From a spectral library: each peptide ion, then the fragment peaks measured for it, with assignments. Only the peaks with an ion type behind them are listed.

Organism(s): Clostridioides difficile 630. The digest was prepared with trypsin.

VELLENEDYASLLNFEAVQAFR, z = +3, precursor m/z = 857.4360
Mz: 1081.542 y: 100 assignment: y9+
Mz: 1245.568 y: 83 assignment: b11-H2O+
Mz: 967.502 y: 42 assignment: y8+
Mz: 1064.514 y: 37 assignment: y9-NH3+
Mz: 1194.624 y: 32 assignment: y10+
Mz: 820.432 y: 30 assignment: y7+
Mz: 691.390 y: 23 assignment: y6+
Mz: 1105.505 y: 19 assignment: b9+
Mz: 620.352 y: 14 assignment: y5+
Mz: 521.284 y: 11 assignment: y4+
Mz: 584.330 y: 2 assignment: b5+
Mz: 393.224 y: 2 assignment: y3+
Mz: 503.273 y: 2 assignment: y4-H2O+
Mz: 322.187 y: 1 assignment: y2+
Chance of being right: 99%

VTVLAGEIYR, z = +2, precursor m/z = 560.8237
Mz: 708.368 y: 100 assignment: y6+
Mz: 821.452 y: 97 assignment: y7+
Mz: 920.520 y: 93 assignment: y8+
Mz: 637.331 y: 80 assignment: y5+
Mz: 1021.572 y: 6 assignment: y9+
Mz: 580.308 y: 4 assignment: y4+
Mz: 451.266 y: 4 assignment: y3+
Mz: 466.302 y: 4 assignment: b5-H2O+
Mz: 765.450 y: 3 assignment: b8-H2O+
Mz: 523.321 y: 1 assignment: b6-H2O+
Chance of being right: 99%

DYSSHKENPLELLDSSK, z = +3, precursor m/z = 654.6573
Mz: 1961.952 y: 100 assignment: precursor+
Mz: 791.420 y: 85 assignment: y7+
Mz: 773.409 y: 52 assignment: y7-H2O+
Mz: 662.375 y: 36 assignment: y6+
Mz: 1001.558 y: 29 assignment: y9+
Mz: 1683.866 y: 25 assignment: y15+
Mz: 961.411 y: 17 assignment: b8+
Mz: 1509.802 y: 11 assignment: y13+
Mz: 944.380 y: 10 assignment: b8-NH3+
Mz: 1300.585 y: 9 assignment: b11+
Mz: 1596.826 y: 8 assignment: y14+
Mz: 549.290 y: 6 assignment: y5+
Mz: 1372.742 y: 6 assignment: y12+
Mz: 1829.914 y: 4 assignment: y16-NH3+
Mz: 586.276 y: 3 assignment: b10++
Mz: 436.204 y: 3 assignment: y4+
Mz: 561.958 y: 2 assignment: y15+++
Mz: 481.206 y: 1 assignment: b8++
Mz: 501.280 y: 1 assignment: y9++
Mz: 321.177 y: 1 assignment: y3+
Chance of being right: 99%